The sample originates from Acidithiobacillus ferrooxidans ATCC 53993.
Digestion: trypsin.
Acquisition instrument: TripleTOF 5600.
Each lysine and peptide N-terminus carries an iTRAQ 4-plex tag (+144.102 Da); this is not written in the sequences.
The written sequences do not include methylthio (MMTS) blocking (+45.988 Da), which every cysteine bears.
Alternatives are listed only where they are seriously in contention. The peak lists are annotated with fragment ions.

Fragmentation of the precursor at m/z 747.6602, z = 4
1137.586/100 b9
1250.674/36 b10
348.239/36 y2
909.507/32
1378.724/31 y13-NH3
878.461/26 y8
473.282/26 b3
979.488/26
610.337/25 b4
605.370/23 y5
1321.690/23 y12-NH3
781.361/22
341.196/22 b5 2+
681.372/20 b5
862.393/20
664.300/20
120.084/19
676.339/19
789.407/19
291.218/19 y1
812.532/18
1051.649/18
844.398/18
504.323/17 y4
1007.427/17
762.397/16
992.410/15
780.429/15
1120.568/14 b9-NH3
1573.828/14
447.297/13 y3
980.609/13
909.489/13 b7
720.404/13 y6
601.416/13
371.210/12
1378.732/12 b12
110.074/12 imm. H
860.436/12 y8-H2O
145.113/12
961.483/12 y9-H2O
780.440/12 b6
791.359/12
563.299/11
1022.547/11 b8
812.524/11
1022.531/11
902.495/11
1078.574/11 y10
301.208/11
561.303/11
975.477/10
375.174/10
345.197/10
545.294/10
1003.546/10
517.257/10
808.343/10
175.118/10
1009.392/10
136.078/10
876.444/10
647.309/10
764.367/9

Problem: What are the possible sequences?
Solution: SIQHAVELDLAGLTGLFVTGTDTGVGK [99%]

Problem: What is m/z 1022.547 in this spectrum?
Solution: m/z 1022.547 is due to b8, that is, the first 8 residues (SIQHAVEL), charge 1+.